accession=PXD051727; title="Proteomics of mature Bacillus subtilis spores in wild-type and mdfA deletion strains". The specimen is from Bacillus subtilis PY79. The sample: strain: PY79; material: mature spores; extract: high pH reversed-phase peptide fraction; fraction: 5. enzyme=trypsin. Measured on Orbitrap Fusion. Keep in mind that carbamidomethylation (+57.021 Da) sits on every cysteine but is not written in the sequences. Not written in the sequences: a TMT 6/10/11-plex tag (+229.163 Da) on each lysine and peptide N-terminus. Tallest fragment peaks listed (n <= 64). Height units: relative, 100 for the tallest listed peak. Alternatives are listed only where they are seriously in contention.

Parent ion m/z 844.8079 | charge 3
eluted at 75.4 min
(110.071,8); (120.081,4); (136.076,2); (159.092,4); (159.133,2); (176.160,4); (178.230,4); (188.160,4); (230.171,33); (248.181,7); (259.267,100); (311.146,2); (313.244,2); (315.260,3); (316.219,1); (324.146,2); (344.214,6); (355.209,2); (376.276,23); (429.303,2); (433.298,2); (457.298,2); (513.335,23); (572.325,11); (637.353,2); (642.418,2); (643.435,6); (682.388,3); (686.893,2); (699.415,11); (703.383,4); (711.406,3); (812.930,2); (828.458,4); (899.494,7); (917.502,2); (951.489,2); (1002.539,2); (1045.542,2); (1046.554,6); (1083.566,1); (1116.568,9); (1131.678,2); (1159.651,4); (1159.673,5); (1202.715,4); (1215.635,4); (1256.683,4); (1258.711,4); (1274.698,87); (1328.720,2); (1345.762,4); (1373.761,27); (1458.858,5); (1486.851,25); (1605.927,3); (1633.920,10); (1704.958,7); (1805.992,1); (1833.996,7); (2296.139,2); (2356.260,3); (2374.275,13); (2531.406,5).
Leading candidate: NIDKTEDVLFAEWHK (confidence 99%)
Chemical formula: C108[13C]12H185N24[15N]3O32
Theoretical neutral mass: 2531.3993 Da
Matched intensity: 63%
Bonds covered: 12 of 14
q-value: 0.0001
From protein: UPF0702 transmembrane protein YetF (yetF, O31533)
Species: Bacillus subtilis
Measured neutral mass: 2531.402 Da
Assignments: immonium H 110.071, immonium F 120.081, immonium W 159.092, whole tag 230.171, a1 316.219, int(WH) 324.146, b1 344.214, y1 376.276, a2 429.303, b2 457.298, y2 513.335, b3 572.325, y3-17 682.388, y3 699.415, int(DKTE) 703.383, y4 828.458, y5 899.494, b12^2+ 917.502, y6 1046.554, a6 1131.678, y7 1159.651, b6 1159.673, b7-18 1256.683, y8 1258.711, b7 1274.698, b8 1373.761, a9 1458.858, b9 1486.851, a10 1605.927, b10 1633.920, b11 1704.958, b12 1833.996